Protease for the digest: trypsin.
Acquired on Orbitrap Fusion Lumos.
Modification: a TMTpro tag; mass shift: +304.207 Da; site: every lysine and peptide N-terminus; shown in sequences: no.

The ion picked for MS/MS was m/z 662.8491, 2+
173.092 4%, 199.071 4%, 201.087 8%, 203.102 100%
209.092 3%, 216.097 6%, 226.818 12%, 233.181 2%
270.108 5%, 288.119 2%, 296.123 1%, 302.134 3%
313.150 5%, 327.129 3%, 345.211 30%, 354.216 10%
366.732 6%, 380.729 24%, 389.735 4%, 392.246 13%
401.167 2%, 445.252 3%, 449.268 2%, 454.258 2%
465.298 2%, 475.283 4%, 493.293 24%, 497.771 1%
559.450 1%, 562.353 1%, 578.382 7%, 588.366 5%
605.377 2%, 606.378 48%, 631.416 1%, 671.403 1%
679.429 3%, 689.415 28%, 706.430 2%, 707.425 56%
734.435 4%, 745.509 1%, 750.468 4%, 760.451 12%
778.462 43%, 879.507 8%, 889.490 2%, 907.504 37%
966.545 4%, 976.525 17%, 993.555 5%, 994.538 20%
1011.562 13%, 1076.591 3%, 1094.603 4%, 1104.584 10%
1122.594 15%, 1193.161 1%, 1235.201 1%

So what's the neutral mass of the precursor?
1323.684 Da; that is (m/z − 1.00728) times 2.

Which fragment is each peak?
203.10 [y2], 392.25 [b1], 493.29 [b2], 606.38 [b3], 707.43 [b4], 778.46 [b5], 907.50 [b6], 994.54 [b7], 1122.59 [b8], 313.15 [y3-H2O], 401.17 [y4-NH3], 475.28 [b2-H2O], 588.37 [b3-H2O], 689.42 [b4-H2O], 760.45 [b5-H2O], 889.49 [b6-H2O], 976.53 [b7-H2O], 1104.58 [b8-H2O], 465.30 [a2], 578.38 [a3], 679.43 [a4], 750.47 [a5], 879.51 [a6], 966.55 [a7], 1094.60 [a8], 173.09 [TA internal], 201.09 [AE internal], 216.10 [SQ internal], 270.11 [AES-H2O internal], 288.12 [AES internal], 302.13 [TAE internal]

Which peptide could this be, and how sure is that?
STLTAESQPS
Probability correct: 0.99

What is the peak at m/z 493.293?
m/z 493.293 is assigned as b2, that is, the first 2 residues (ST), charge 1+.